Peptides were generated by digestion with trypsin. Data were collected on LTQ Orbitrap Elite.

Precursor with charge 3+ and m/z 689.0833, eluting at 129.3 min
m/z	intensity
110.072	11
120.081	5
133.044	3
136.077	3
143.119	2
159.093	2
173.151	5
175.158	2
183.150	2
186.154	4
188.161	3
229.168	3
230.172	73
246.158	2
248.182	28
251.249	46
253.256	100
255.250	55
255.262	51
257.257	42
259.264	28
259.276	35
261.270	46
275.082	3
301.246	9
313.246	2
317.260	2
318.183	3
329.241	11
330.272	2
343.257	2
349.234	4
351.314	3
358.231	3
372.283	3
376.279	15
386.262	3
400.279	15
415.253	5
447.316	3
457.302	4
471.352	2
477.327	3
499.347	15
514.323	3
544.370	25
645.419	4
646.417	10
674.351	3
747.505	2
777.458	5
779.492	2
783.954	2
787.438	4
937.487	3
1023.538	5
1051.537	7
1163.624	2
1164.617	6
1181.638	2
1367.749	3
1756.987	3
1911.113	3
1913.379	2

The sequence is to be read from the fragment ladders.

The precursor at m/z 689.0833, charge 3+, has a neutral mass of 2064.228 Da.

The y series goes from the C-terminus, and its starting value is water plus a proton (19.018):
y1 376.279: +357.261 = K(+229.16)
y2 447.316: +71.037 = A
y3 544.370: +97.054 = P
Difference between MH+ and the last y ion: 1520.87 = a gap, not read here

Stepping through the b ions from the N-terminus, beginning from a proton (1.007):
b1 329.241: +328.234 = V with the terminal +229.16
b2 400.279: +71.038 = A
b3 499.347: +99.068 = V
b4 646.417: +147.070 = F
b5 777.458: +131.041 = M
b6 937.487: +160.029 = C(+57.02)
b7 1051.537: +114.050 = N
b8 1164.617: +113.080 = L/I

Between the cleavages of b 1164.617 and y 544.370, by the precursor mass: 357.26 = K(+229.16)

Peptide match (+229.16)-VAVFMC(+57.02)NLK(+229.16)PAK(+229.16); calc. mass 2064.220 Da. The masses do not tell L from I, so that choice is not read from the ladders.

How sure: firm
Marked peaks:
120.081	Imm-F
133.044	Imm-C(cam)
230.172	intact tag
301.246	a1
329.241	b1
372.283	a2
376.279	y1
400.279	b2
447.316	y2
471.352	a3
499.347	b3
544.370	y3
646.417	b4
777.458	b5
783.954	y9²⁺
937.487	b6
1023.538	a7
1051.537	b7
1164.617	b8